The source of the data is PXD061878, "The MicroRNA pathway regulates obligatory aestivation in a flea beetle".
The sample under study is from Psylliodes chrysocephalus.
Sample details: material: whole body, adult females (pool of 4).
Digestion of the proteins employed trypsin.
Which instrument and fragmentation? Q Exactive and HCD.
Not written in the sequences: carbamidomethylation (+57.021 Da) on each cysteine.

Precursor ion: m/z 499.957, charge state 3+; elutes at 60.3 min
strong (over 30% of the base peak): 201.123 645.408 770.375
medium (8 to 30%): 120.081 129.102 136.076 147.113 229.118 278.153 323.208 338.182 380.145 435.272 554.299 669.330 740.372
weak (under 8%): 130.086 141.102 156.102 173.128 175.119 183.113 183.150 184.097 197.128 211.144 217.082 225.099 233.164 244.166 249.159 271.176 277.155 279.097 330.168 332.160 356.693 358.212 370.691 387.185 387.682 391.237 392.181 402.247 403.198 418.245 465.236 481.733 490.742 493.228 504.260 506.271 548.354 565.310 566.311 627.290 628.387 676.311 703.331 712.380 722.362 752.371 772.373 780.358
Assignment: SHLPAYAIPLFLR [99%]
Formula: C73H112N18O16 | Intensity explained: 39% | Bond coverage: 9 of 12 | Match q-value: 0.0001 | Source protein: Very long-chain fatty acid transport protein (PSYICH_LOCUS1452, A0A9P0G527) | Organism: Psylliodes chrysocephalus | Order not shown by the fragments: S1-H2, P4-A5, F11-L12
Fragment matches:
120.08 F immonium
136.08 Y immonium
175.12 y1
225.10 b2
271.18 y2-NH3
323.21 y5²⁺
332.16 internal PAY
338.18 b3
358.21 internal PLF
370.69 b7²⁺
403.20 internal PAYA
418.25 y3-NH3
435.27 y3
506.27 b5
548.35 y4
628.39 y5-NH3
645.41 y5
669.33 b6
712.38 a7
722.36 b7-H2O
740.37 b7